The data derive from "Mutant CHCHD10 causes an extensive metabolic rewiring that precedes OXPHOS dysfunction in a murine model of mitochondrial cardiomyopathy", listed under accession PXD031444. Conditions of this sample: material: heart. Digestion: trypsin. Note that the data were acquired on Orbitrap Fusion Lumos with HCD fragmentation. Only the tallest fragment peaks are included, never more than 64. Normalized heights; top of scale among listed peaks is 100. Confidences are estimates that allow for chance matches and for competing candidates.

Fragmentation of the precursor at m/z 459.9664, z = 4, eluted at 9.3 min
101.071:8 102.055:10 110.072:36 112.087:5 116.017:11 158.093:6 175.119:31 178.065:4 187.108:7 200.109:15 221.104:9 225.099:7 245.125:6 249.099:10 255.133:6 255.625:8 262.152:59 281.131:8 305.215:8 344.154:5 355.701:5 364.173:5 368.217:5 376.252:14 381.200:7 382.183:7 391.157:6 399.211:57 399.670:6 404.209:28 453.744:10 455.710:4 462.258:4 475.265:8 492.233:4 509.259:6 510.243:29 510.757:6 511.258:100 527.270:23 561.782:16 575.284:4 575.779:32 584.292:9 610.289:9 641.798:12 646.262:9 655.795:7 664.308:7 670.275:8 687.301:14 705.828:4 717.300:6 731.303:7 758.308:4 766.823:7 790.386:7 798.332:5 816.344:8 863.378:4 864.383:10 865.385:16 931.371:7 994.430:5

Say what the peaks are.
175.119 (y1); 262.152 (y2); 399.211 (y3); 200.109 (y3 2+); 527.270 (y4); 687.301 (y5); 344.154 (y5 2+); 816.344 (y6); 931.371 (y7); 731.303 (y11 2+); 376.252 (b1); 404.209 (b4 2+); 453.744 (b5 2+); 511.258 (b6 2+); 575.779 (b7 2+); 655.795 (b8 2+); 158.093 (y1-NH3); 245.125 (y2-NH3); 381.200 (y3-H2O); 382.183 (y3-NH3); 509.259 (y4-H2O); 510.243 (y4-NH3); 255.133 (y4-H2O 2+); 255.625 (y4-NH3 2+); 670.275 (y5-NH3); 798.332 (y6-H2O); 399.670 (y6-H2O 2+); 790.386 (b4-NH3); 455.710 (precursor-NH3 4+); 225.099 (internal HS); 101.071 (Q immonium); 102.055 (E immonium); 110.072 (H immonium); 112.087 (R-NH3 immonium); 305.215 (intact tag)

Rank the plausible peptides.
1. [+304.2071]-AC[+57.0215]RDVDEC[+57.0215]QHSR (high, 99%)

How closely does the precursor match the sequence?
The computed m/z is 459.9655; the error is therefore +2.0 ppm.

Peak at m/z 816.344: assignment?
mz=816.344; ion=y6; description=the last 6 residues (ECQHSR), charge 1+